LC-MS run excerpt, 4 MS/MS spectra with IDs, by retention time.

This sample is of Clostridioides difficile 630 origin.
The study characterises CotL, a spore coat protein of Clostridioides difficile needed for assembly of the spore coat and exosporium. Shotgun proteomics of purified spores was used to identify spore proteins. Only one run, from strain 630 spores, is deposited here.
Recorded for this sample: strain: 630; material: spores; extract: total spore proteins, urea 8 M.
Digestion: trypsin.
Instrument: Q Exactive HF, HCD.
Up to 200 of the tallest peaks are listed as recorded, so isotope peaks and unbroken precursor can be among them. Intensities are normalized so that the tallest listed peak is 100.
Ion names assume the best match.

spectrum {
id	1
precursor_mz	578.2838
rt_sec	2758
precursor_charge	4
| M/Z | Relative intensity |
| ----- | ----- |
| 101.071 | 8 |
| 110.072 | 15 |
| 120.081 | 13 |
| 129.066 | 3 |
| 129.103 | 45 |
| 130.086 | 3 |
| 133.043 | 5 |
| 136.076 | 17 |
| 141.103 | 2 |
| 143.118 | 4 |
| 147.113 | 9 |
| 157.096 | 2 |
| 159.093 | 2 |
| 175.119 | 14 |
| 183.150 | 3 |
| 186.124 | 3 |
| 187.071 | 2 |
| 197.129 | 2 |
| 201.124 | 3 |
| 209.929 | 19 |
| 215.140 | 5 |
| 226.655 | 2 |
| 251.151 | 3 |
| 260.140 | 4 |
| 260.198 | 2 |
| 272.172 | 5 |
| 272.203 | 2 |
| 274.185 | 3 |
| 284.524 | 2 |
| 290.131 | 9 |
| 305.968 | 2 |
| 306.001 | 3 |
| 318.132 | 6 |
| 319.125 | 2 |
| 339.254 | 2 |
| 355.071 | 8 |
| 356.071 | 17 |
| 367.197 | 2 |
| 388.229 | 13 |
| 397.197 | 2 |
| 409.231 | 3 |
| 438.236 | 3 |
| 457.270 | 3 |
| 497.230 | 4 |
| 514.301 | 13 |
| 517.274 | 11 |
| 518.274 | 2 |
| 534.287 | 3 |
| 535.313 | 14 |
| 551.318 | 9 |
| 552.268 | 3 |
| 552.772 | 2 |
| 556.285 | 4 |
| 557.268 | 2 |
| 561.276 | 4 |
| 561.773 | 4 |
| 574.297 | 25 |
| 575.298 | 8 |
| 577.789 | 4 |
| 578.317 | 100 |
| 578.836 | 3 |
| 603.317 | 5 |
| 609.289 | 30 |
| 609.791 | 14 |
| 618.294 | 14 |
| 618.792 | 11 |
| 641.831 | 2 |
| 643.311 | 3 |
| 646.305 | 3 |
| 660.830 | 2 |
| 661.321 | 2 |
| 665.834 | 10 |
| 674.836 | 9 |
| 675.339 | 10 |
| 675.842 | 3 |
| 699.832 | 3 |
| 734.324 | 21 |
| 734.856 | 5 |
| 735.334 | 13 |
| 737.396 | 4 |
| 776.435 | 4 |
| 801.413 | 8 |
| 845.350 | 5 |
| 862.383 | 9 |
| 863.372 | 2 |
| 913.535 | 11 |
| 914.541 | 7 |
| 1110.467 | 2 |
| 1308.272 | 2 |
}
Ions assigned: immonium Q = 101.071, immonium H = 110.072, immonium C(cam) = 133.043, immonium Y = 136.076, y1 = 175.119, int. GE = 187.071, a2 = 215.140, int. LH = 251.151, y2 = 274.185, y3 = 388.229, y4 = 517.274, y4 13C = 518.274, b9-H2O^2 = 552.268, b9-H2O^2 13C = 552.772, y5-H2O = 556.285, y5-NH3 = 557.268, b9^2 = 561.276, b9^2 13C = 561.773, y5 = 574.297, y5 13C = 575.298, b10-H2O^2 = 609.289, b10-H2O^2 13C = 609.791, b10^2 = 618.294, b10^2 13C = 618.792, b11-H2O^2 = 665.834, b11^2 = 674.836, b6-NH3 = 675.339, y6 = 734.324, y6 13C = 735.334, y7-NH3 = 845.350, y7 = 862.383
Ranked matches:
  ELLHQAYEHNLVQC(cam)GENVR selected as M+1 (prob. 0.99)
Modified residues: carbamidomethylation on C14; Elemental formula: C98H153N31O32S; Share of listed intensity explained: 42%; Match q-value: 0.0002; Protein match: Iron-sulfur protein (CD630_14680, Q18BY8); Measured neutral mass: 2309.106 Da (M+1 peak); Residues whose order the peaks leave open: E1-H9

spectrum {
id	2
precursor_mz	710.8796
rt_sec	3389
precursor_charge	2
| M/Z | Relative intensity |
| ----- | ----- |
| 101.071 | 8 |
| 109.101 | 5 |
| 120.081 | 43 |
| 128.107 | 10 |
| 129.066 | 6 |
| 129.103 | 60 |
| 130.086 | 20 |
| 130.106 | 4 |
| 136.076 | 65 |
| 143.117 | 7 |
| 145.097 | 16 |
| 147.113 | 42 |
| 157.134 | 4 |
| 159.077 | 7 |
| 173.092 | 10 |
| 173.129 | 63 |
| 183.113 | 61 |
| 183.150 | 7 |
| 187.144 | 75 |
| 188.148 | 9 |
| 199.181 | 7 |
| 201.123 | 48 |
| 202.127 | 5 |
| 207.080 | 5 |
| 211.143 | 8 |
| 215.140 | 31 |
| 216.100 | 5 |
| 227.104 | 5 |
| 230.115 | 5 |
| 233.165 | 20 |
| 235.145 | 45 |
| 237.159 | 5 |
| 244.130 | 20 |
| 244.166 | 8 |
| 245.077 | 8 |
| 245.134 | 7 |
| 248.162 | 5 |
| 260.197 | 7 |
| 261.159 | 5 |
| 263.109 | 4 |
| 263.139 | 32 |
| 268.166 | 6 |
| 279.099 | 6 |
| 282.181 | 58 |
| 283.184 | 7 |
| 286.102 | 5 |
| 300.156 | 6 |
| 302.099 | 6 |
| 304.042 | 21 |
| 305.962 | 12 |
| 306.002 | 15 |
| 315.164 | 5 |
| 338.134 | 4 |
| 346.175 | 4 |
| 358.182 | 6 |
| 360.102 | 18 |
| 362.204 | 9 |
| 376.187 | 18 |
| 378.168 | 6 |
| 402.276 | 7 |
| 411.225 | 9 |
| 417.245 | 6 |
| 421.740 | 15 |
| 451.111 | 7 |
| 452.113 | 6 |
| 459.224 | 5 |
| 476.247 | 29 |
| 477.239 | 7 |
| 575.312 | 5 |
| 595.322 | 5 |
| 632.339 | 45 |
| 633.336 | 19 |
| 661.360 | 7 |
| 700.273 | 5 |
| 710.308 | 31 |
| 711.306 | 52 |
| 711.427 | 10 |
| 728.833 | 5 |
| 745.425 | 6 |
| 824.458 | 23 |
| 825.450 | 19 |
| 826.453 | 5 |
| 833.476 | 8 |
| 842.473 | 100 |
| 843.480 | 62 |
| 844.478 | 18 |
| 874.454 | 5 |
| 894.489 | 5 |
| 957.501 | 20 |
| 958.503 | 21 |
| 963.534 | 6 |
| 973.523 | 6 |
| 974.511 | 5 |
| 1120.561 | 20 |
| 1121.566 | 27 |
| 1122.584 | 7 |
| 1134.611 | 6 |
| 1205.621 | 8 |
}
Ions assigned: y1-H2O = 129.103, y1-NH3 = 130.086, y1-H2O 13C = 130.106, immonium Y = 136.076, y1 = 147.113, a2 = 173.129, b2-H2O = 183.113, int. PI-CO = 183.150, b2 = 201.123, b2 13C = 202.127, int. PI = 211.143, int. NT = 216.100, int. VY-CO = 235.145, y2 = 248.162, int. VY = 263.139, int. PIG = 268.166, int. YD = 279.099, b3-H2O = 282.181, b3-H2O 13C = 283.184, y3 = 362.204, int. VYD = 378.168, y8^2 = 421.740, y4-NH3 = 459.224, y4 = 476.247, y5 = 575.312, int. PIGVNN = 595.322, y6 = 632.339, y7 = 745.425, y8-H2O = 824.458, y8-NH3 = 825.450, y8-NH3 13C = 826.453, y8 = 842.473, y8 13C = 843.480, y8 13C2 = 844.478, y9 = 957.501, y9 13C = 958.503, y10 = 1120.561, y10 13C = 1121.566
Ranked matches:
  VTVYDPIGVNNTK selected as M+1 (prob. 0.99)
Modified residues: none; Elemental formula: C63H102N16O21; Share of listed intensity explained: 59%; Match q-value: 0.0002; Protein match: UDP-glucose 6-dehydrogenase (rkpK, Q183L0); Measured neutral mass: 1419.745 Da (M+1 peak); Residues whose order the peaks leave open: V1-T2

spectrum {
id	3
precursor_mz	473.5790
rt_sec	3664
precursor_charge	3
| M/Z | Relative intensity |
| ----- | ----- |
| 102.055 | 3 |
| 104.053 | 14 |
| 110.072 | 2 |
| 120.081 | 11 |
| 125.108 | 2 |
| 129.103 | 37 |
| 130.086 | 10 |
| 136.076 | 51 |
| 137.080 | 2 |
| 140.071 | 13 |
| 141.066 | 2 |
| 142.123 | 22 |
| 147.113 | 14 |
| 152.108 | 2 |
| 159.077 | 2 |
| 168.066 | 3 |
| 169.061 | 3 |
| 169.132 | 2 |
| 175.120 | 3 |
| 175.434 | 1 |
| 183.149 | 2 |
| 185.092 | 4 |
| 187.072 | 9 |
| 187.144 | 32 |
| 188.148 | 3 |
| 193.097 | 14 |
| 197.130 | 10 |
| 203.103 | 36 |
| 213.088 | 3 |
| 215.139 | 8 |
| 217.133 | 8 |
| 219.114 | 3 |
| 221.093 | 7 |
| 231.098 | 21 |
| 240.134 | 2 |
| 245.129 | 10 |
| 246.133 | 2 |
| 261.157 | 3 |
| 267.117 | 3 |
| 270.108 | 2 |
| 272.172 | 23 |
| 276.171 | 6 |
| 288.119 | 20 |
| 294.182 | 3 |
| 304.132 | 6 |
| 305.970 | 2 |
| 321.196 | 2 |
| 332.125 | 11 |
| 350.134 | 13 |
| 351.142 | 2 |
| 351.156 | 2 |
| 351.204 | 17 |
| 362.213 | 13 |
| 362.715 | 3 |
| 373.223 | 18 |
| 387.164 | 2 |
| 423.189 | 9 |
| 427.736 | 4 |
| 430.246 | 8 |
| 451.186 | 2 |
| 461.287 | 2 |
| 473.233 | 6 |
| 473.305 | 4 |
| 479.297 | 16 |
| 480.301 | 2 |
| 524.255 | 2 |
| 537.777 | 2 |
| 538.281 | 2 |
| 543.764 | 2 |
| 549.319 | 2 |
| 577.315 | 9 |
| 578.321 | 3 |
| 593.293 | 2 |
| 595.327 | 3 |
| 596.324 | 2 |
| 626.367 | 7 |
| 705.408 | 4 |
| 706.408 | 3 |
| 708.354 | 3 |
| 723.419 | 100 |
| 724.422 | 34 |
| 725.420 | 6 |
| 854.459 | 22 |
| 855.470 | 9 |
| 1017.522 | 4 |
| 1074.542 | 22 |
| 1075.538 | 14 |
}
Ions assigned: immonium E = 102.055, immonium M = 104.053, immonium F = 120.081, y1-H2O = 129.103, y1-NH3 = 130.086, immonium Y = 136.076, immonium Y 13C = 137.080, y1 = 147.113, int. EG-CO = 159.077, int. EG-H2O = 169.061, int. EG = 187.072, a2 = 187.144, a2 13C = 188.148, int. GY-CO = 193.097, b2-H2O = 197.130, int. TE-CO = 203.103, int. TE-H2O = 213.088, b2 = 215.139, int. PF-CO = 217.133, int. GY = 221.093, int. TE = 231.098, int. PF = 245.129, int. PF 13C = 246.133, int. TEG-H2O = 270.108, y2-H2O = 276.171, int. TEG = 288.119, y2 = 294.182, int. EGY-H2O = 332.125, int. EGY = 350.134, y3 = 351.204, y6^2 = 362.213, y6^2 13C = 362.715, int. PFK = 373.223, y7^2 = 427.736, int. PFKG = 430.246, int. TEGY = 451.186, y4-H2O = 461.287, y4 = 479.297, y4 13C = 480.301, y9^2 = 537.777, y9^2 13C = 538.281, int. PFKGF = 577.315, int. PFKGF 13C = 578.321, y10-H2O^2 = 593.293, y5 = 626.367, y6 = 723.419, y6 13C = 724.422, y6 13C2 = 725.420, y7 = 854.459, y7 13C = 855.470, y8 = 1017.522, y9 = 1074.542, y9 13C = 1075.538
Ranked matches:
  ITEGYMPFKGFK selected as M+1 (prob. 0.99)
Modified residues: none; Elemental formula: C68H100N14O17S; Share of listed intensity explained: 83%; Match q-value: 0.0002; Protein match: Proline iminopeptidase (pip, Q184M8); Measured neutral mass: 1417.715 Da (M+1 peak); Residues whose order the peaks leave open: I1-T2

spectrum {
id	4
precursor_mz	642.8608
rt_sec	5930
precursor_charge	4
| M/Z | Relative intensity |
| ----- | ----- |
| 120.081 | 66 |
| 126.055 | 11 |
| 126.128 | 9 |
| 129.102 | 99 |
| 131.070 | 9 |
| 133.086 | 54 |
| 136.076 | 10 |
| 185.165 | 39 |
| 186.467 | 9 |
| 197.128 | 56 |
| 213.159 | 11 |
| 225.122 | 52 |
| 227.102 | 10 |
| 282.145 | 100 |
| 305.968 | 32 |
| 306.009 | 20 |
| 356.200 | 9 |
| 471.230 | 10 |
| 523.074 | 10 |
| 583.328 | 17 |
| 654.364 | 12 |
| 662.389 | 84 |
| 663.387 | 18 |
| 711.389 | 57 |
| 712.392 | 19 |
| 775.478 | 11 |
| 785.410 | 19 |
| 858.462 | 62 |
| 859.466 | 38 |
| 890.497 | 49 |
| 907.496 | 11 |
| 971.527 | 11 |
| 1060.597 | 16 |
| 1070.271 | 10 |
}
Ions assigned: immonium F = 120.081, a2 = 185.165, b2 = 213.159, y7^2 = 356.200, y5 = 583.328, y6 = 654.364, y7 = 711.389, y7 13C = 712.392, y21^3 = 785.410, y8 = 858.462, y8 13C = 859.466, y9 = 971.527
Ranked matches:
  VIKDAIDEIKPEIMLFGATHIGR selected as M+2 (prob. 0.90)
Modified residues: none; Elemental formula: C116H192N30O33S; Share of listed intensity explained: 34%; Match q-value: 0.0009; Protein match: Alpha-subunit of electron transfer flavoprotein (etfA1, Q188I8); Measured neutral mass: 2567.414 Da (M+2 peak); Residues whose order the peaks leave open: V1-I2, K3-M14, T19-R23